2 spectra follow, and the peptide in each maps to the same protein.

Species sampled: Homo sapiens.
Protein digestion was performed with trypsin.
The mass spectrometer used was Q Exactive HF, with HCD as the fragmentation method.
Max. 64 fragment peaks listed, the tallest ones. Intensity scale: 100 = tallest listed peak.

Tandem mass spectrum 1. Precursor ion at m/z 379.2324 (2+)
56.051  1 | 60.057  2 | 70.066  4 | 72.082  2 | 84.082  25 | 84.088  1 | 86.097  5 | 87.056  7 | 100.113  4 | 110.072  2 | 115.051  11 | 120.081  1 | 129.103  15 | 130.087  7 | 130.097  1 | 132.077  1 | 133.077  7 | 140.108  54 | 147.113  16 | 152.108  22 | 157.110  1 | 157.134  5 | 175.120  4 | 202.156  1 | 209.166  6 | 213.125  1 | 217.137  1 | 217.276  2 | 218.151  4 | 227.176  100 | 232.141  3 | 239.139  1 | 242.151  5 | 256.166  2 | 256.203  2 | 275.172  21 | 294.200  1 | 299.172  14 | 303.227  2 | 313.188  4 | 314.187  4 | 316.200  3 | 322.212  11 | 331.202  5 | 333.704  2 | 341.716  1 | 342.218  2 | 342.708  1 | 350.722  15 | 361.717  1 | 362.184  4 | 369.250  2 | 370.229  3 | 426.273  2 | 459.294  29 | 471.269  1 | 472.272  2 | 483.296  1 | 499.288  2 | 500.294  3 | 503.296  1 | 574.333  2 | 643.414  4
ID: GGK(prop)K(prop)GAK (90%)
Ions assigned: 84.08: Imm-K-NH3 | 87.06: a2 | 115.05: b2 | 129.10: y1-H2O | 130.09: y1-NH3 | 147.11: y1 | 218.15: y2 | 242.15: b4²⁺ | 275.17: y3 | 299.17: b3 | 313.19: K(prop)GA internal | 322.21: y5²⁺ | 350.72: y6²⁺ | 370.23: p-H2O²⁺ | 426.27: GK(prop)K(prop) internal | 459.29: y4 | 483.30: b4 | 643.41: y5

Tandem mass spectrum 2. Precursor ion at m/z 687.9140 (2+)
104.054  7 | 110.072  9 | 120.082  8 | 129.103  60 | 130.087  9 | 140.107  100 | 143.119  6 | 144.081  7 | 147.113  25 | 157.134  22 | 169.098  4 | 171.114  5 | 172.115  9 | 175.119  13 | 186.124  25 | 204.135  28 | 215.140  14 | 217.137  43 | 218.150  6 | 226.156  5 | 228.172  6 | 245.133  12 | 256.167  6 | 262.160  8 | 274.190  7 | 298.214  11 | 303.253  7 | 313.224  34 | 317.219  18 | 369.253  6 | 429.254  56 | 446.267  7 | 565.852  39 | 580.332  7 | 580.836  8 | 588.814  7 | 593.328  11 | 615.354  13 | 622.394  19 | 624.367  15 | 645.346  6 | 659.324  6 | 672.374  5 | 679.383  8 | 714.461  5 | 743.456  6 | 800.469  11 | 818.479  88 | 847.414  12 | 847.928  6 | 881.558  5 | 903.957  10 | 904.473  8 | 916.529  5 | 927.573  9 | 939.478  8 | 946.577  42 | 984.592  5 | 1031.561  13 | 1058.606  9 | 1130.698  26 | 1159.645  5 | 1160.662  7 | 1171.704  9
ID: MLK(prop)KPKFELGK (90%)
Ions assigned: 104.05: Imm-M | 120.08: Imm-F | 129.10: y1-H2O | 130.09: y1-NH3 | 143.12: LG-CO internal | 147.11: y1 | 171.11: LG internal | 186.12: y2-H2O | 204.14: y2 | 217.14: a2 | 226.16: KP internal | 245.13: b2 | 298.21: LK(prop) internal | 313.22: K(prop)K internal | 317.22: y3 | 429.25: b3 | 446.27: y4 | 565.85: y9²⁺ | 593.33: y5 | 615.35: PKFEL internal | 622.39: y10²⁺ | 672.37: PKFELG internal | 800.47: y7-H2O | 818.48: y7 | 946.58: y8 | 1058.61: b8 | 1130.70: y9 | 1171.70: b9

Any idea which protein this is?
Small ribosomal subunit protein eS1 (RPS3A, P61247).

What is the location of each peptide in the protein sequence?
GGKKGAK (12-18), MLKKPKFELGK (217-227).

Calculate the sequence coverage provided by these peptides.
covered=18; length=264 residues; coverage=7%